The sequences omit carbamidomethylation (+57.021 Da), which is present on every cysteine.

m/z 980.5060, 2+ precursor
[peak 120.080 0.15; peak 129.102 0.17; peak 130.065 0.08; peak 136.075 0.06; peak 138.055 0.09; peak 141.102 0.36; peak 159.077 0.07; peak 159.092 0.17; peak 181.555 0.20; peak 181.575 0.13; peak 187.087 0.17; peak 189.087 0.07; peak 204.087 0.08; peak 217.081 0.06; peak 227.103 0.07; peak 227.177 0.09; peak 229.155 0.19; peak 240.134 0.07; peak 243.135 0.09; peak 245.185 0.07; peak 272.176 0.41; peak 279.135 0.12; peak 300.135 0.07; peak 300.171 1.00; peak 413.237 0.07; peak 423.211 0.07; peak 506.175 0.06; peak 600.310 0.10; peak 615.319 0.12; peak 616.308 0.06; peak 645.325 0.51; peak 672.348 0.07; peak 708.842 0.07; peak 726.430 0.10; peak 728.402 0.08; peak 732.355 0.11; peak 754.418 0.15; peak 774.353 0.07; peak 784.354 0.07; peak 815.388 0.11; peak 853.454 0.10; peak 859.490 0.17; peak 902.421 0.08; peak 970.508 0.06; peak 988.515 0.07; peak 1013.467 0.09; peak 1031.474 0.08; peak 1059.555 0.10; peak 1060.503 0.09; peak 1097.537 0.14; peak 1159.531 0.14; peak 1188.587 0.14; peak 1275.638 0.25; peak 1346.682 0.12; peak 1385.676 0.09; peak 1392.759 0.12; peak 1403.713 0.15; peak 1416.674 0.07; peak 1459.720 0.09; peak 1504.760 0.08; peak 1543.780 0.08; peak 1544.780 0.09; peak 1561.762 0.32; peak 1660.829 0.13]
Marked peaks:
245.185: y(2)
859.490: y(8)
988.515: y(9)
1059.555: y(10)
1188.587: y(11)
1275.638: y(12)
1346.682: y(13)
1403.713: y(14)
1504.760: y(15)
1561.762: y(16)
1660.829: y(17)
300.171: b(2)
615.319: b(12)^2+
227.177: y(2)-H2O
970.508: y(9)-H2O
1385.676: y(14)-H2O
1543.780: y(16)-H2O
272.176: a(2)
159.077: internal GT
189.087: internal SE-CO
217.081: internal SE
243.135: internal EL
159.092: imm W
1544.780: y(16)-H2O iso1
Sequences that fit:
- LWVGTGASEAEKTGAQELL, probability 99%
Modified residues: none
Chemical formula: C86H138N22O30
Monoisotopic mass: 1958.9949 Da
Precursor mass error: +1.3 ppm
Explained intensity: 46%
Backbone bonds with an ion: 12 of 18
Protein: Gelsolin (GSN, P06396)
Species: Homo sapiens
Residues whose order the peaks leave open: L1-W2, T13-E17

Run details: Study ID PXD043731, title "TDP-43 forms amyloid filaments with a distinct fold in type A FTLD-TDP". The sample material stems from Homo sapiens. Sarkosyl-insoluble, pronase-treated TDP-43 filaments dissolved in HFIP, reduced, alkylated, chymotrypsin-digested, STAGE-tip fractionated; nanoLC C18 (HSS T3) on Orbitrap Eclipse, DDA HCD MS2. Proteins were subjected to digestion with chymotrypsin. MS instrument: Orbitrap Eclipse | fragmentation: HCD.